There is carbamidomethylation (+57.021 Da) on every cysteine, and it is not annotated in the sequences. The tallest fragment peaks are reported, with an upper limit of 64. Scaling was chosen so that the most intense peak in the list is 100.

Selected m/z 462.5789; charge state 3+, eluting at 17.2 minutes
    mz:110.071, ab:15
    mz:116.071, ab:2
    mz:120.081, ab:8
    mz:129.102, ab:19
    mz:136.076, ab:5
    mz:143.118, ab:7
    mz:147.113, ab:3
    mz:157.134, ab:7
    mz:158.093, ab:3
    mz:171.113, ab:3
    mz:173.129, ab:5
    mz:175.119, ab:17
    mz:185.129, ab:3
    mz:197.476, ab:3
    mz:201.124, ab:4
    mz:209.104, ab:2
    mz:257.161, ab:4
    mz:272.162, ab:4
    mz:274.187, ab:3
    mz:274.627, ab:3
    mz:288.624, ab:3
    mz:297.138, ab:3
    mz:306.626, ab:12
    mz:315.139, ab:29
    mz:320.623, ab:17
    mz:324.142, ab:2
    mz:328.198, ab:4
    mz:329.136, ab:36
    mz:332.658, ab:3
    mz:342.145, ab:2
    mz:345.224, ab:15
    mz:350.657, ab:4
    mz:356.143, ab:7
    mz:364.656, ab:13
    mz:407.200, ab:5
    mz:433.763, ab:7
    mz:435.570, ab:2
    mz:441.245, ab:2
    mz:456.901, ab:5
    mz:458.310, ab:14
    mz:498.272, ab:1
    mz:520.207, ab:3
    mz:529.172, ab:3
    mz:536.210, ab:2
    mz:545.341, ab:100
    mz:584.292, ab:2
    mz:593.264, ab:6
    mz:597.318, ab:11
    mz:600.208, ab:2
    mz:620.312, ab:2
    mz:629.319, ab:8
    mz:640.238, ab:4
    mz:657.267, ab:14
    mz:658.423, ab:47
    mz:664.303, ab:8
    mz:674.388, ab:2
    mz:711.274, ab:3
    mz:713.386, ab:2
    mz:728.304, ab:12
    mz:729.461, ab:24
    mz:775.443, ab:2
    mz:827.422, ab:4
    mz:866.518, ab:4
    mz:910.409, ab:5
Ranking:
1) KDM[Oxidation]EHAISIAVR: 0.99
Formula: C58H100N18O19S | Precursor error: +1.1 ppm | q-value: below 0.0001 | Protein: Carbohydrate kinase PfkB domain-containing protein (SMACR_00402, A0A8S8ZP86) | Measured neutral mass: 1384.715 Da | Residues the ladder does not order: D2-E4
Fragment ions: imm H = 110.071, int. AV-CO = 143.118, int. AI-CO = 157.134, y1-NH3 = 158.093, int. AV = 171.113, int. IS-CO = 173.129, y1 = 175.119, int. AI = 185.129, int. IS = 201.124, int. HA = 209.104, y2-NH3 = 257.161, int. AIS = 272.162, y2 = 274.187, b5-NH3(2+) = 320.623, y3-NH3 = 328.198, b5(2+) = 329.136, y3 = 345.224, b6-NH3(2+) = 356.143, b6(2+) = 364.656, y8(2+) = 433.763, precursor-CH4SO(3+) = 441.245, precursor-NH3(3+) = 456.901, y4 = 458.310, b4 = 520.207, int. DM[Oxidation]EH = 529.172, y5 = 545.341, b5-CH4SO = 593.264, y11-CH4SO(2+) = 597.318, y11-H2O(2+) = 620.312, y11(2+) = 629.319, b5-NH3 = 640.238, b5 = 657.267, y6 = 658.423, b6-CH4SO = 664.303, b6-NH3 = 711.274, b6 = 728.304, y7 = 729.461, y8 = 866.518, b8-H2O = 910.409

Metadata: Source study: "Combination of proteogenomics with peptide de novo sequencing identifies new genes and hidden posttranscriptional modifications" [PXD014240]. The sample was prepared from Sordaria macrospora. Sample conditions: strain: R19027 (wild type); genotype: wild type; genome: PRJNA391581; material: mycelium; time: 7 days; medium: BMM liquid medium; method: trypsin digestion, pH 8. Enzymatic digestion was performed using trypsin.